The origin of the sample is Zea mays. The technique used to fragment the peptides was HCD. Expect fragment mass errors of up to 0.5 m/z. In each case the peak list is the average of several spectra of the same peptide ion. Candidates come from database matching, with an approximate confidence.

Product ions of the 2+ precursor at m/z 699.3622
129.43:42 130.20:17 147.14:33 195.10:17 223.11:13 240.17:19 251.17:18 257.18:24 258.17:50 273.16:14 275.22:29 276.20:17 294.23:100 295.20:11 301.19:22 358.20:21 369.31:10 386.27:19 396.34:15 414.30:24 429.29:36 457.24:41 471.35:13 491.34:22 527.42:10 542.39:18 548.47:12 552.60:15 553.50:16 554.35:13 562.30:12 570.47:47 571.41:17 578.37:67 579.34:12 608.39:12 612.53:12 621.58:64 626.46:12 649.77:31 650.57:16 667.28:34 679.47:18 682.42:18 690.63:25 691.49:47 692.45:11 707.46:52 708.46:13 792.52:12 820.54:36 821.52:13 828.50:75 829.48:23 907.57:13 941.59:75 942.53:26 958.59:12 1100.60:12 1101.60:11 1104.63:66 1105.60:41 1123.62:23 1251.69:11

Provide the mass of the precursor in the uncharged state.
In daltons, 1396.710, from (m/z − 1.00728) × 2.

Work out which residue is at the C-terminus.
K = lysine.

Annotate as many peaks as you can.
ion	m/z
b3	294.23
y8	941.59
y7	828.50
y5	578.37
y9	1104.63
y10(2+)	621.58
b6	707.46
y2-NH3	258.17
b5	570.47
y6	691.49
b4	457.24
y9 13C	1105.60
a4	429.29
b7	820.54
y1	147.14
y11(2+)	649.77
y2	275.22
y8 13C	942.53
parent-H2O(2+)	690.63
y2-H2O	257.18
y7 13C	829.48
b10	1123.62
y4	491.34
y3-H2O	386.27
a5	542.39
a6	679.47
b5 13C	571.41
b6 13C	708.46
y8(2+)	471.35
b8	907.57
b7 13C	821.52
b11(2+)	626.46
y5 13C	579.34
b10(2+)	562.30
a7	792.52
y6 13C	692.45
b11	1251.69

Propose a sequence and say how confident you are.
VGHYLHISSEQK
Match confidence: confident

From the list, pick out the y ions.
y1, y2, y4, y5, y6, y7, y8, y9, y10 and y11.

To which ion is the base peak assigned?
The peak at m/z 294.23 is the ion b3, which here means the first 3 residues (VGH), charge 1+.